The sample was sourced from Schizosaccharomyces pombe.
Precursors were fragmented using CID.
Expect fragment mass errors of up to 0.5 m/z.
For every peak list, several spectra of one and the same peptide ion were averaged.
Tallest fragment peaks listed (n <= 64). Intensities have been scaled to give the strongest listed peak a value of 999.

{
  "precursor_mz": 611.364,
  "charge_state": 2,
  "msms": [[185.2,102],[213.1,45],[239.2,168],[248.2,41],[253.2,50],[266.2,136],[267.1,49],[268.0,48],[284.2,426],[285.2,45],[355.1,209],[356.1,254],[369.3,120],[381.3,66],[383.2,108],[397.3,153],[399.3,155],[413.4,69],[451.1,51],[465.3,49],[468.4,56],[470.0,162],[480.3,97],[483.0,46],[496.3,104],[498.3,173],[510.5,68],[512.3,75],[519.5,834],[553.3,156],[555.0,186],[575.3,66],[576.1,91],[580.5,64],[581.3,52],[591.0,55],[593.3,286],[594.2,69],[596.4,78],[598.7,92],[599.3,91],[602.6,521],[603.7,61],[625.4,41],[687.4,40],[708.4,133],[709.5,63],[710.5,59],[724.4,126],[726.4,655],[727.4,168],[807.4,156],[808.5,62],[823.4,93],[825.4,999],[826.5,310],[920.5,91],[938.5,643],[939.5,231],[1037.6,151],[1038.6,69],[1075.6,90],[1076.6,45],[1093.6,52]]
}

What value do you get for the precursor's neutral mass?
1220.713 Da = 2 × (m/z − 1.00728).

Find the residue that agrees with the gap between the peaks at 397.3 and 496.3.
Peak-to-peak difference 99.0; matches valine (V), residue mass 99.1.

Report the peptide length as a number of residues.
It has 11 residues.

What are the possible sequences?
LAVIVDIVDHK, very high

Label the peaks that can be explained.
399.3: y3
498.3: y4
726.4: y6
825.4: y7
413.4: y7²⁺
938.5: y8
470.0: y8²⁺
1037.6: y9
519.5: y9²⁺
555.0: y10²⁺
185.2: b2
397.3: b4
496.3: b5
724.4: b7
823.4: b8
1075.6: b10
480.3: y4-H2O
708.4: y6-H2O
807.4: y7-H2O
369.3: a4
468.4: a5
266.2: b3-H2O or y2-H2O
284.2: y2 or b3
593.3: y5-H2O or b6-H2O
920.5: b9-H2O or y8-H2O
602.6: precursor-H2O²⁺
709.5: y6-H2O+i
727.4: y6+i
826.5: y7+i
939.5: y8+i
1038.6: y9+i
1076.6: b10+i

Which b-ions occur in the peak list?
b2, b4, b5, b7, b8 and b10.

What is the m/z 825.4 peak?
m/z 825.4 corresponds to y7, i.e. the last 7 residues (VDIVDHK), charge 1+.